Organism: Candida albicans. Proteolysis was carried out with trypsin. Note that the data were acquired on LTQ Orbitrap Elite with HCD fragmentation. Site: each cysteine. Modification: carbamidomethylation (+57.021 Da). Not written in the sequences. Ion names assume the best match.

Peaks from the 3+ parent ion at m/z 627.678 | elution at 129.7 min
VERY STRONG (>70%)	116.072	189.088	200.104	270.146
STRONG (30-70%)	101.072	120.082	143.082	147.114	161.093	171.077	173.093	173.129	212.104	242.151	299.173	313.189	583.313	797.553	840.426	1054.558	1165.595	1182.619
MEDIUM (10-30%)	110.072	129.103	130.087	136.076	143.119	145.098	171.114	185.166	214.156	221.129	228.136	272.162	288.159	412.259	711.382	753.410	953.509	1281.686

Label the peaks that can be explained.
200.104 is int(AQ), 270.146 is b3-H2O, 189.088 is b2, 161.093 is a2, 313.189 is int(AQL), 171.077 is b2-H2O, 147.114 is y1, 1054.558 is y9, 101.072 is immonium Q, 1182.619 is y10, 299.173 is int(VAQ), 840.426 is y7, 242.151 is int(QL), 1165.595 is y10-NH3, 129.103 is y1-H2O, 171.114 is int(VA), 130.087 is y1-NH3, 1281.686 is y11, 953.509 is y8, 412.259 is int(VAQL), 143.119 is int(VA-CO), 288.159 is b3, 214.156 is int(QL-CO), 753.410 is y13-NH3++, 110.072 is immonium H, 711.382 is y6, 228.136 is int(VQ), 272.162 is int(TVA)

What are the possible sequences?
{"STVAQLVQTLEQHDALK": 0.99}